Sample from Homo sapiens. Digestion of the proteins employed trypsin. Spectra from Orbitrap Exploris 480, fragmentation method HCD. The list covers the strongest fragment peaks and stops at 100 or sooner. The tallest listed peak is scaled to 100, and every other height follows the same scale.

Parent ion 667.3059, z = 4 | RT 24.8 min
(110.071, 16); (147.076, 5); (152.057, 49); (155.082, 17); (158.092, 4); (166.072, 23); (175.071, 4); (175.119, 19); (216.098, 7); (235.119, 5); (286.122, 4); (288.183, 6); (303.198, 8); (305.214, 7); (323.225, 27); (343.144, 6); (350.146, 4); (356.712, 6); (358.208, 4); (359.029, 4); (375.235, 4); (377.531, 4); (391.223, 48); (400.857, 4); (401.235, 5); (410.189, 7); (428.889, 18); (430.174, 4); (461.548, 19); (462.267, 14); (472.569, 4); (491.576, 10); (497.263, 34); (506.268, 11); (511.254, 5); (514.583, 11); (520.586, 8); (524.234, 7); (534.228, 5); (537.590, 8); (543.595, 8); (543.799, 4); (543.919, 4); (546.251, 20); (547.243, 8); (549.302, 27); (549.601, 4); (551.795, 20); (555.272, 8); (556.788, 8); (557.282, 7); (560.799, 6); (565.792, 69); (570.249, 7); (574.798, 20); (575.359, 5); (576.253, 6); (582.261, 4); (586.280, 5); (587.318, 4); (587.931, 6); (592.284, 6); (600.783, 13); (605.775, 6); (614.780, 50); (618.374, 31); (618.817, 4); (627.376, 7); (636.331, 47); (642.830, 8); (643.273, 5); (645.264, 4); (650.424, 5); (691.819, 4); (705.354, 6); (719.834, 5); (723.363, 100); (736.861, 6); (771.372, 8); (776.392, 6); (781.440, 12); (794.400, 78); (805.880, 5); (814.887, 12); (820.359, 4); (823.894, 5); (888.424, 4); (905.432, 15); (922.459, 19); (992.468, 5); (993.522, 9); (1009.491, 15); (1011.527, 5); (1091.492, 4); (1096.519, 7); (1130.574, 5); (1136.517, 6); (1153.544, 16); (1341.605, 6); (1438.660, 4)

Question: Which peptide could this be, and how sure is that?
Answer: [+304.2071]-NRHS[+79.9663]PDHPGMGSSQASSSSSLR
Confidence: 99%

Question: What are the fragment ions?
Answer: y1 (175.119) | y3 (375.235) | y4 (462.267) | y5 (549.302) | y6 (636.331) | y7 (723.363) | y8 (794.400) | y9 (922.459) | y10 (1009.491) | y11 (1096.519) | y12 (1153.544) | y14 (1341.605) | y15 (1438.660) | y15^2 (719.834) | b2 (575.359) | b2^2 (288.183) | b3^2 (356.712) | b6 (1091.492) | b6^2 (546.251) | b7^2 (614.780) | b7^3 (410.189) | b9^2 (691.819) | b9^3 (461.548) | b11^3 (524.234) | b13^3 (582.261) | y1-NH3 (158.092) | y3-NH3 (358.208) | y7-H2O (705.354) | y8-H2O (776.392) | y9-NH3 (905.432) | y10-NH3 (992.468) | y12-NH3 (1136.517) | b4-H3PO4 (781.440) | b4-H3PO4^2 (391.223) | b6-H3PO4 (993.522) | b6-H3PO4^2 (497.263) | b7-H3PO4 (1130.574) | b7-H3PO4^2 (565.792) | b7-H2O^2 (605.775) | b9-H3PO4^2 (642.830) | b11-H3PO4^2 (736.861) | b12-H2O^2 (820.359) | b13-H3PO4^2 (823.894) | internal SS-CO (147.076) | internal PG (155.082) | internal SS (175.071) | internal SQ (216.098) | internal HP (235.119) | internal PGM (286.122) | internal PGMG (343.144) | internal PDH (350.146) | internal PGMGS (430.174) | H immonium (110.071) | tag ion (305.214)

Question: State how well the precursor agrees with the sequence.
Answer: The theoretical m/z is 667.3070, which gives an error of -1.6 ppm.